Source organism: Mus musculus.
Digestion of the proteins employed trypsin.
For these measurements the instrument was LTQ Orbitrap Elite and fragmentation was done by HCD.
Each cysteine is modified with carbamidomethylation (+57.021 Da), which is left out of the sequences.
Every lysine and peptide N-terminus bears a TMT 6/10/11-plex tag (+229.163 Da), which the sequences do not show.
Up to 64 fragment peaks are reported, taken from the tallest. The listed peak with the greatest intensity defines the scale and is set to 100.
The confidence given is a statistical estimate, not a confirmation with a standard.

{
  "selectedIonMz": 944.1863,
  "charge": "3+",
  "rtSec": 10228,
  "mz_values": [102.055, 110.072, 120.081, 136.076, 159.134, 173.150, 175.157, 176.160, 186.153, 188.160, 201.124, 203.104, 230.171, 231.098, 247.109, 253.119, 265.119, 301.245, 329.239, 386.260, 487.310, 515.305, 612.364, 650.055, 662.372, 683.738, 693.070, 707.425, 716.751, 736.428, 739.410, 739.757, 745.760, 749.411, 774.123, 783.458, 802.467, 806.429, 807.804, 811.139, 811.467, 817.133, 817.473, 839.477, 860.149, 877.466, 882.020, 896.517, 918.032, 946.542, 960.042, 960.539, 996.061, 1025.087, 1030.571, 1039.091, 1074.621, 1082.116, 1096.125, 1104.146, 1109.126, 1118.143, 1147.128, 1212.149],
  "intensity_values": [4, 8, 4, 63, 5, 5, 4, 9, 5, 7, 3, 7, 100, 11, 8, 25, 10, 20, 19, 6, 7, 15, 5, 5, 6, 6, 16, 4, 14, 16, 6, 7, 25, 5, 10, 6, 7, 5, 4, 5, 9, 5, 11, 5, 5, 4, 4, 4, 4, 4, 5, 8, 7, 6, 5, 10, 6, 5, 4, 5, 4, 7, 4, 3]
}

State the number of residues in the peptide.
A total of 20 residues.

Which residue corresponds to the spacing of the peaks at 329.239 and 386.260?
The residue mass of glycine (G) is 57.021, which matches the gap of 57.021.

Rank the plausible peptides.
VGEFSGANKEKLEASITEYA
Assignment confidence: 99%
Close rivals: nothing close

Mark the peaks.
253.12 y2 | 329.24 b1 | 386.26 b2 | 515.31 b3 | 662.37 b4 | 749.41 b5 | 806.43 b6 | 877.47 b7 | 739.41 b10++ | 918.03 b11++ | 1039.09 b13++ | 1074.62 b14++ | 1118.14 b15++ | 1109.13 b15-H2O++ | 301.25 a1 | 487.31 a3 | 102.06 immonium E | 120.08 immonium F | 136.08 immonium Y | 230.17 cleaved tag